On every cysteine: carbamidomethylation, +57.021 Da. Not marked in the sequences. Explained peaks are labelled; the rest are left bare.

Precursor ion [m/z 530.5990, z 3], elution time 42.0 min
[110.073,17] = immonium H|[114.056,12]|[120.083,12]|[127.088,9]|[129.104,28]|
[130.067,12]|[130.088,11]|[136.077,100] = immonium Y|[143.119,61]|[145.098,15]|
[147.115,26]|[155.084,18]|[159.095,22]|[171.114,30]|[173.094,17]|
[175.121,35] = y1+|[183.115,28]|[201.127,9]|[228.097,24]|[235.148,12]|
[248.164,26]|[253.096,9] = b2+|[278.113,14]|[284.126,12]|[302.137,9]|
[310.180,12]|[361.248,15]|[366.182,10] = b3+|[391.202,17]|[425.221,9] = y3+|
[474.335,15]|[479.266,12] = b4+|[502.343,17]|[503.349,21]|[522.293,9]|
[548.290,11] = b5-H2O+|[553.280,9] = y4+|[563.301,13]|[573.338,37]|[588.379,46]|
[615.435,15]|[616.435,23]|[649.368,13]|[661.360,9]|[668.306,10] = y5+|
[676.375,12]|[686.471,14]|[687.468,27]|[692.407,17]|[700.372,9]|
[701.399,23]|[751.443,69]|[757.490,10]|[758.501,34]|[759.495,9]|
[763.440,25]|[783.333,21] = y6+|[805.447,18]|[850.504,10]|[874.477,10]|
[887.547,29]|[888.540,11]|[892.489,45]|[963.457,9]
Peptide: HDLLSQLDDQYSR [95%]
Molecular formula: C67H104N20O25
Error: +17.0 ppm
Backbone bonds with an ion: 8 of 12
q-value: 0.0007
From protein: Signal transducer and activator of transcription 1-alpha/beta (STAT1, P42224)
Location: 58-70
Cleavage: one end was not made by the enzyme
Order taken from the database: H1-D2, S5-L7, Y11-S12

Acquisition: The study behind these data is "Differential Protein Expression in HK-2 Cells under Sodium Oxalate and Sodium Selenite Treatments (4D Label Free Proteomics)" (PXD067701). Organism: Homo sapiens. Enzyme used for proteolysis: trypsin. Note that the data were acquired on Q Exactive with HCD fragmentation.